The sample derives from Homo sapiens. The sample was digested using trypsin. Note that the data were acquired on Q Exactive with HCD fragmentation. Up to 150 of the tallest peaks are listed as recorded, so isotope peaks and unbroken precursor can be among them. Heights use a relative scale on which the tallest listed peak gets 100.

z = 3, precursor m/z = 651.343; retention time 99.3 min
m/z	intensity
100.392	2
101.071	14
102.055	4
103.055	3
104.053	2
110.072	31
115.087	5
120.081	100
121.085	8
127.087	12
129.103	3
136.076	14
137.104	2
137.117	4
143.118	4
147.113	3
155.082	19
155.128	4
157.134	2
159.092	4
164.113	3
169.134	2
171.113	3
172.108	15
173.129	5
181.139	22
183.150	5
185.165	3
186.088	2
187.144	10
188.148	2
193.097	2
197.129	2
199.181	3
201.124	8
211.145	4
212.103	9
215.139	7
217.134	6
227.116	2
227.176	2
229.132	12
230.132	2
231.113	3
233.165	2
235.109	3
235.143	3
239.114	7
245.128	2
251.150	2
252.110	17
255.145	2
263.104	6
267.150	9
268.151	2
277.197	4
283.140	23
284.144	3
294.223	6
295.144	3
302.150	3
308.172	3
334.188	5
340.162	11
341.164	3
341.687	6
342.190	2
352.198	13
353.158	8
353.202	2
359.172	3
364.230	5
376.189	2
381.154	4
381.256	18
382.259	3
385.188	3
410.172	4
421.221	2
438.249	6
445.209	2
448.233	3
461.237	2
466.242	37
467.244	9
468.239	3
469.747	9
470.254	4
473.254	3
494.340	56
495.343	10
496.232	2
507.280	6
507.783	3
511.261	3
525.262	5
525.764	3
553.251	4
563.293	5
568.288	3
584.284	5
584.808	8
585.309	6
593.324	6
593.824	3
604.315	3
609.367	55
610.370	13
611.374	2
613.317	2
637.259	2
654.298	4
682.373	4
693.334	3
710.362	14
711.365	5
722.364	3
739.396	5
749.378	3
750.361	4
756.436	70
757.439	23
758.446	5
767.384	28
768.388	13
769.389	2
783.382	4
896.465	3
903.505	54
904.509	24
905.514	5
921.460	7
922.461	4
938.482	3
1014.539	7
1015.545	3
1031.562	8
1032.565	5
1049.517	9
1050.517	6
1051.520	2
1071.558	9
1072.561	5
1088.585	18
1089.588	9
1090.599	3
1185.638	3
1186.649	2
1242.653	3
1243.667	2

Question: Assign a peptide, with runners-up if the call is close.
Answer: {"ITHNPFGPGQFFDLSIR[Label:13C(6)]": "near certain, 99%"}

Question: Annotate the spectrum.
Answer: 101.07 = Imm-Q; 110.07 = Imm-H; 120.08 = Imm-F; 121.09 = Imm-F+i; 127.09 = internal GP-CO; 155.08 = internal GP; 164.11 = y1-NH3; 173.13 = internal LS-CO; 181.14 = y1; 186.09 = internal GQ; 187.14 = a2; 188.15 = a2+i; 197.13 = b2-H2O; 201.12 = internal LS; 212.10 = internal NP; 215.14 = b2; 217.13 = internal PF-CO; 235.11 = internal FD-CO; 239.11 = internal TH; 245.13 = internal PF; 252.11 = internal HN; 263.10 = internal FD; 267.15 = internal FF-CO; 268.15 = internal FF-CO+i; 277.20 = y2-NH3; 283.14 = internal PGQ; 284.14 = internal PGQ+i; 294.22 = y2; 295.14 = internal FF; 302.15 = internal PFG; 334.19 = b3-H2O; 340.16 = internal GPGQ; 341.16 = internal GPGQ+i; 352.20 = b3; 353.16 = internal THN; 353.20 = b3+i; 359.17 = internal NPF; 364.23 = y3-NH3; 376.19 = internal FDL; 381.26 = y3; 382.26 = y3+i; 410.17 = internal FFD; 438.25 = a4; 448.23 = b4-H2O; 461.24 = b9^2; 466.24 = b4; 467.24 = b4+i; 494.34 = y4; 495.34 = y4+i; 496.23 = internal HNPF; 507.28 = y8-H2O^2; 507.78 = y8-H2O^2+i; 525.26 = b10^2; 525.76 = b10^2+i; 563.29 = b5; 584.28 = internal PFGPGQ; 584.81 = y10-NH3^2; 585.31 = y10-NH3^2+i; 593.32 = y10^2; 593.82 = y10^2+i; 609.37 = y5; 610.37 = y5+i; 611.37 = y5+2i; 613.32 = y11-NH3^2; 682.37 = a6; 693.33 = b6-NH3; 710.36 = b6; 711.37 = b6+i; 749.38 = b7-H2O; 750.36 = b7-NH3; 756.44 = y6; 757.44 = y6+i; 758.45 = y6+2i; 767.38 = b7; 768.39 = b7+i; 769.39 = b7+2i; 903.51 = y7; 904.51 = y7+i; 905.51 = y7+2i; 921.46 = b9; 922.46 = b9+i; 1014.54 = y8-NH3; 1015.55 = y8-NH3+i; 1031.56 = y8; 1032.57 = y8+i; 1049.52 = b10; 1050.52 = b10+i; 1051.52 = b10+2i; 1071.56 = y9-NH3; 1072.56 = y9-NH3+i; 1088.59 = y9; 1089.59 = y9+i; 1090.60 = y9+2i; 1185.64 = y10; 1186.65 = y10+i; 1242.65 = y11; 1243.67 = y11+i

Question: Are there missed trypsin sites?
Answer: No missed sites.